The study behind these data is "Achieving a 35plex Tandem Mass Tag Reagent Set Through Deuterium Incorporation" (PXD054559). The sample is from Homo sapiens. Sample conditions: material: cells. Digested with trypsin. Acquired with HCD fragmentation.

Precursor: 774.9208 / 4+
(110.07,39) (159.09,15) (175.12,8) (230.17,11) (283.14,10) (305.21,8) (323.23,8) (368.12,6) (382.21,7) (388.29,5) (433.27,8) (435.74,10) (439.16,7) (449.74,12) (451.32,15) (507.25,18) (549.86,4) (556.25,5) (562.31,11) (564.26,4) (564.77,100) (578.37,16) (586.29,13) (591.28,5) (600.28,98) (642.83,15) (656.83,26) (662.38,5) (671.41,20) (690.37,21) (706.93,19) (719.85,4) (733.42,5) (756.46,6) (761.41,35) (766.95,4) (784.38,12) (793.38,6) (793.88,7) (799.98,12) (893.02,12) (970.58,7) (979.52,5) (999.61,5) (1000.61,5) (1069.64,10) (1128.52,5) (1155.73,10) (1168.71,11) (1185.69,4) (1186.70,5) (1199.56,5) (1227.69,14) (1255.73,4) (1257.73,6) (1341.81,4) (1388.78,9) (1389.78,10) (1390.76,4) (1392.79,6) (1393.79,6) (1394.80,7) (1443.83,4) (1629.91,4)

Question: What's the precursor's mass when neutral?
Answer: Computed: 3095.654 Da. Method: (m/z − 1.00728) × 4.

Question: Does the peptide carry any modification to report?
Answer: Yes. On the peptide: a TMTpro tag on the N-terminus, a TMTpro tag on K18 and a TMTpro tag on K19.

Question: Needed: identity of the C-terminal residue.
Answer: Lysine [K].

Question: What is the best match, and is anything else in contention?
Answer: [+304.2071]-QEQAHDDAIWSVAWGTNK[+304.2071]K[+304.2071], confident

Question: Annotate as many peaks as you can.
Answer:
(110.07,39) [immonium H] (159.09,15) [immonium W] (175.12,8) [?] (230.17,11) [?] (283.14,10) [?] (305.21,8) [cleaved tag] (323.23,8) [?] (368.12,6) [internal-HDD] (382.21,7) [?] (388.29,5) [?] (433.27,8) [b1] (435.74,10) [?] (439.16,7) [internal-AHDD] (449.74,12) [b5(2+)] (451.32,15) [y1] (507.25,18) [b6(2+)] (549.86,4) [y4(2+)] (556.25,5) [b7-NH3(2+)] (562.31,11) [b2] (564.26,4) [?] (564.77,100) [b7(2+)] (578.37,16) [y5(2+)] (586.29,13) [?] (591.28,5) [b8-H2O(2+)] (600.28,98) [b8(2+)] (642.83,15) [?] (656.83,26) [b9(2+)] (662.38,5) [a3] (671.41,20) [y6(2+)] (690.37,21) [b3] (706.93,19) [y7(2+)] (719.85,4) [?] (733.42,5) [a4] (756.46,6) [y8(2+)] (761.41,35) [b4] (766.95,4) [?] (784.38,12) [b11-H2O(2+)] (793.38,6) [b11(2+)] (793.88,7) [b11(2+)+i] (799.98,12) [y9(2+)] (893.02,12) [y10(2+)] (970.58,7) [?] (979.52,5) [?] (999.61,5) [?] (1000.61,5) [?] (1069.64,10) [?] (1128.52,5) [b7] (1155.73,10) [y5] (1168.71,11) [?] (1185.69,4) [?] (1186.70,5) [?] (1199.56,5) [b8] (1227.69,14) [?] (1255.73,4) [?] (1257.73,6) [?] (1341.81,4) [y6] (1388.78,9) [?] (1389.78,10) [?] (1390.76,4) [?] (1392.79,6) [?] (1393.79,6) [?] (1394.80,7) [?] (1443.83,4) [?] (1629.91,4) [?]

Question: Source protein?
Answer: Superkiller complex protein 8 (SKIC8, Q9GZS3), residues 11 to 29.

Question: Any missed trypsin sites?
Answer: 1; cleavage was missed after K18.

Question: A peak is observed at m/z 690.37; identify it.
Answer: The ion b3 accounts for m/z 690.37: the first 3 residues (QEQ), charge 1+.